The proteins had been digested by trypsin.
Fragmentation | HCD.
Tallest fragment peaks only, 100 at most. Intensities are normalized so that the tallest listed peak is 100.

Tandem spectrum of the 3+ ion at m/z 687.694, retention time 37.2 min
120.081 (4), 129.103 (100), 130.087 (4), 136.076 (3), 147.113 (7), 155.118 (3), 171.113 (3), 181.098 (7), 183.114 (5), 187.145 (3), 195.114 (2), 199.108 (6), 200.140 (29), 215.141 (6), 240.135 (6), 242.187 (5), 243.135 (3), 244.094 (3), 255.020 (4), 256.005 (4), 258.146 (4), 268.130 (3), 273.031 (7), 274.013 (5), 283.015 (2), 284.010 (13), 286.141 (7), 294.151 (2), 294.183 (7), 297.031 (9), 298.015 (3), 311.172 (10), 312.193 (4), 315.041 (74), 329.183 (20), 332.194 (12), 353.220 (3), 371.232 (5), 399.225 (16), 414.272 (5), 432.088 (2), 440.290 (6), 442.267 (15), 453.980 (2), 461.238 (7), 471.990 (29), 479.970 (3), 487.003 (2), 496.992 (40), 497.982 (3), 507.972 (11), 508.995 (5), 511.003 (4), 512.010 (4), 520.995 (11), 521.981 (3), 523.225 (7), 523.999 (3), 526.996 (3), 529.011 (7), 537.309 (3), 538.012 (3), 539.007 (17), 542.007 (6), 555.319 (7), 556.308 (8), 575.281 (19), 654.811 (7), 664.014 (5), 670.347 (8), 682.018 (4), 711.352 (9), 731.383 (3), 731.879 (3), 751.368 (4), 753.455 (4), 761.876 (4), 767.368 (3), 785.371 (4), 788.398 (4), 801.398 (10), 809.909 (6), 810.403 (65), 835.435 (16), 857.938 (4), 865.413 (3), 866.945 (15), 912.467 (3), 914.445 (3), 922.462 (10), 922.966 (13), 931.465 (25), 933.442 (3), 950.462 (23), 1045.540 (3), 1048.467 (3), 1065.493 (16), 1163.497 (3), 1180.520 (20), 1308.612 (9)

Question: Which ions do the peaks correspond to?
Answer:
y1 +K 147.113
y3 +GQ 332.194
y4 +E 461.238
y5 +N 575.281
y7 +FI 835.435
y8 +D 950.462
y9 +N[Deamidated] 1065.493
y10 +D 1180.520
y11 +K 1308.612
y11++ 654.811
y12++ +L 711.352
y13++ +T 761.876
y14++ +P 810.403
y15++ +L 866.945
y16++ +E 931.465
y17+++ +K 664.014
b2 +AK 200.140
b3 +E 329.183
b4 +L 442.267
b7 +PTL 753.455
b10++ +KDN[Deamidated] 556.308
y1-H2O 129.103
y1-NH3 130.087
y2-NH3 258.146
y8-NH3 933.442
y9-NH3 1048.467
y10-NH3 1163.497
y14-H2O++ 801.398
y15-H2O++ 857.938
y16-H2O++ 922.462
b2-NH3 183.114
b3-H2O 311.172
a4 414.272
parent-NH3+++ 682.018
int(PT-CO) 171.113
int(PT-H2O) 181.098
int(TL-CO) 187.145
int(PT) 199.108
int(TL) 215.141
int(LK) 242.187
int(EL) 243.135
int(NE) 244.094
int(LPT-H2O) 294.183
int(LPT) 312.193
int(KEL-H2O) 353.220
int(KEL) 371.232
int(PTLK) 440.290
int(PTLKD) 555.319
int(PTLKDN[Deamidated]) 670.347
imm(F) 120.081
y16-H2O++ 13C 922.966

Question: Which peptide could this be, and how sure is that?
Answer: AKELPTLKDN[Deamidated]DFINEGQK
Chance of being right: 99%